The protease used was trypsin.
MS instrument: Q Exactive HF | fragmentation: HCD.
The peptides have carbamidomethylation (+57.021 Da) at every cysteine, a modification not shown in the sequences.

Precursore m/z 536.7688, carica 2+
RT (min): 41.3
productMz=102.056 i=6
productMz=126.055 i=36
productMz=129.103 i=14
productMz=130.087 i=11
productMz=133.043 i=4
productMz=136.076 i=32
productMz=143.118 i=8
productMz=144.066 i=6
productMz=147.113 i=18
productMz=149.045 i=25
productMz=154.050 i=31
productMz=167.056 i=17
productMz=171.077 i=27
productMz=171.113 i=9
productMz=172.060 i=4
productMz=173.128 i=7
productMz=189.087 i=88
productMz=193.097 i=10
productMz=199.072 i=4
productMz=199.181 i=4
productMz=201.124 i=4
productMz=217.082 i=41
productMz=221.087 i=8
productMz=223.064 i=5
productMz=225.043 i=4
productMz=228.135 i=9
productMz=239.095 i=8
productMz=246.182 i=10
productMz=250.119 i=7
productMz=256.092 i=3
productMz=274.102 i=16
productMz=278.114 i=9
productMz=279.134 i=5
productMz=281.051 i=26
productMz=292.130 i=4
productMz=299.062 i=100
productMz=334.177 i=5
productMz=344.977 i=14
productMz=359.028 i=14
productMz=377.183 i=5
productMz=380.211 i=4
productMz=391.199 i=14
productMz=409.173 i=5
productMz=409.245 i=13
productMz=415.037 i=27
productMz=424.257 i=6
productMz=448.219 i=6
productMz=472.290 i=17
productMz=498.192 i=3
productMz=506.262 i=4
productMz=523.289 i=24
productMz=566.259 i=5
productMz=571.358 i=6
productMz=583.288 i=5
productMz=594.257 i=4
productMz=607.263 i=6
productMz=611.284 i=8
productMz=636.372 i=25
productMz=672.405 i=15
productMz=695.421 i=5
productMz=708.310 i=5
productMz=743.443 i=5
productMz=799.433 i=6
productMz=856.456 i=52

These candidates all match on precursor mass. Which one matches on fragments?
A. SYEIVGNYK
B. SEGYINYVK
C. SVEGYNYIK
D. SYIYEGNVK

B, sequence SEGYINYVK.

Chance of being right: 99%
Peak assignments: immonium E 102.056, y1-H2O 129.103, y1-NH3 130.087, immonium Y 136.076, y1 147.113, a2 189.087, b2-H2O 199.072, b2 217.082, y2 246.182, b3-H2O 256.092, b3 274.102, GYI internal 334.177, NYV internal 377.183, YIN internal 391.199, y3 409.245, GYIN internal 448.219, y4-NH3 506.262, y4 523.289, y5 636.372, y6 799.433, y7 856.456